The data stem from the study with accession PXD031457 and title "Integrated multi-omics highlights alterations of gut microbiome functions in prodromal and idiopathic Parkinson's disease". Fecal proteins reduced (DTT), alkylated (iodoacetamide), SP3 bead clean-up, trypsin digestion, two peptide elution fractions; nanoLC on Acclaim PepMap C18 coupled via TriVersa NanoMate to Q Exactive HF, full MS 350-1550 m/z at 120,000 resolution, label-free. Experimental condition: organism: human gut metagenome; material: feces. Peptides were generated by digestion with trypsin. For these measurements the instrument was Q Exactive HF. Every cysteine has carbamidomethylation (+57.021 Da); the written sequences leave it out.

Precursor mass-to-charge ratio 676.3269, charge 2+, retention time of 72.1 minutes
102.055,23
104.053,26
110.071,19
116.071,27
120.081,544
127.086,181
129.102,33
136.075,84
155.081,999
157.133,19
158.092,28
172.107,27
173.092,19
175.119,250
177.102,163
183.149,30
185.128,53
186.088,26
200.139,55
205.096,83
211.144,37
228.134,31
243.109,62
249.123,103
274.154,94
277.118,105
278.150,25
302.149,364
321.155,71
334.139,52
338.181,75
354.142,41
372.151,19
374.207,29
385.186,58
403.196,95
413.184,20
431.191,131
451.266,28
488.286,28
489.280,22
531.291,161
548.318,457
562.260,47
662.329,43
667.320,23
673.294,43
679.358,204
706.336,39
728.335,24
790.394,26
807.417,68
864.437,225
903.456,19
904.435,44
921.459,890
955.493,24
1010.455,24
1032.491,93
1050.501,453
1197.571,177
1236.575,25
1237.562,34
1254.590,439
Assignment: PGFEGGQMPLYR (high)
Formula: C61H90N16O17S | Calculated monoisotopic mass: 1350.6391 Da | Matched intensity: 92% | Bond coverage: 11 of 11 | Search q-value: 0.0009
Assignments: 175.119 is y1+; 338.181 is y2+; 451.266 is y3+; 548.318 is y4+; 679.358 is y5+; 807.417 is y6+; 864.437 is y7+; 921.459 is y8+; 1050.501 is y9+; 1197.571 is y10+; 1254.590 is y11+; 155.081 is b2+; 302.149 is b3+; 431.191 is b4+; 673.294 is b7+; 158.092 is y1-NH3+; 321.155 is y2-NH3+; 531.291 is y4-NH3+; 662.329 is y5-NH3+; 790.394 is y6-NH3+; 904.435 is y8-NH3+; 1032.491 is y9-H2O+; 1236.575 is y11-H2O+; 1237.562 is y11-NH3+; 413.184 is b4-H2O+; 127.086 is a2+; 274.154 is a3+; 403.196 is a4+; 667.320 is precursor-H2O++; 177.102 is internal-GF-CO; 183.149 is internal-PL-CO; 186.088 is internal-GQ; 205.096 is internal-GF; 211.144 is internal-PL; 243.109 is internal-GGQ; 249.123 is internal-FE-CO; 277.118 is internal-FE; 334.139 is internal-GFE; 372.151 is internal-EGGQ; 374.207 is internal-PLY; 102.055 is Imm-E; 104.053 is Imm-M; 120.081 is Imm-F; 136.075 is Imm-Y